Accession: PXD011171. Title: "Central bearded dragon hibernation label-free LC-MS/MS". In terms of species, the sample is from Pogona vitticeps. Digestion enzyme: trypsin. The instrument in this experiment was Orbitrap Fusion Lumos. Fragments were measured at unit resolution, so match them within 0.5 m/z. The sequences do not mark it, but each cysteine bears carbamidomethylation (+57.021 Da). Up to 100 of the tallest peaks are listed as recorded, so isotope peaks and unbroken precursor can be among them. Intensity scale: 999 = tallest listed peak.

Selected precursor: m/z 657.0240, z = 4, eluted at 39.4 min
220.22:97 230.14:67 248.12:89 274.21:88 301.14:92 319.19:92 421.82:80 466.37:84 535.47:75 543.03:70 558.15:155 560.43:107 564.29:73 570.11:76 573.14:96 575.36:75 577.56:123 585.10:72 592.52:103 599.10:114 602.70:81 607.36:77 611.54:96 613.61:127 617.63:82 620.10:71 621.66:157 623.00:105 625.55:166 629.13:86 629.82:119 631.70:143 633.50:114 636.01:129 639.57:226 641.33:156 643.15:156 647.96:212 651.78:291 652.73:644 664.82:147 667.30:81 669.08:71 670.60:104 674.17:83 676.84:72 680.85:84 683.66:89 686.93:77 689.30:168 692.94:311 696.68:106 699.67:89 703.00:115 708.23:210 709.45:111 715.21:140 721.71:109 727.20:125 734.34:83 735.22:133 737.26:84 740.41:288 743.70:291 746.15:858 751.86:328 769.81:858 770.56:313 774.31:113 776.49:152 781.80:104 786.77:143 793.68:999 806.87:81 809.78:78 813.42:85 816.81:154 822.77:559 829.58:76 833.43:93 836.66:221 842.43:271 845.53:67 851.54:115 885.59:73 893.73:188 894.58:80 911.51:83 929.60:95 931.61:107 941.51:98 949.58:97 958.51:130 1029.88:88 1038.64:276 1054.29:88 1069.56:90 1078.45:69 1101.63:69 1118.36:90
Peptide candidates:
1. CSAACCEDGKASMQQVHQCIER, probability 99%
Modified residues: only the fixed ones; Formula: C100H165N35O38S5; Theoretical neutral mass: 2624.0658 Da; Explained intensity: 38%; Backbone bonds with an ion: 11 of 21; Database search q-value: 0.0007; From protein: Protein FAM136A (FAM136A, A0ABM5EQ42); Species: Pogona vitticeps; Observed mass: 2624.067 Da; Residues whose order the peaks leave open: E7-D8, G9-K10, A11-Q14, H17-R22
Identified fragments: 230.14 b2-H2O, 248.12 b2, 301.14 b3-H2O, 319.19 b3, 421.82 y6^2+, 535.47 y8^2+, 570.11 b10^2+, 652.73 p-H2O^4+, 692.94 y17^3+, 746.15 y18^3+, 769.81 y19^3+ or b14-H2O^2+, 793.68 y20^3+, 822.77 y21^3+, 836.66 y14^2+, 842.43 y6, 941.51 y7, 958.51 y16^2+, 1038.64 y17^2+, 1069.56 y8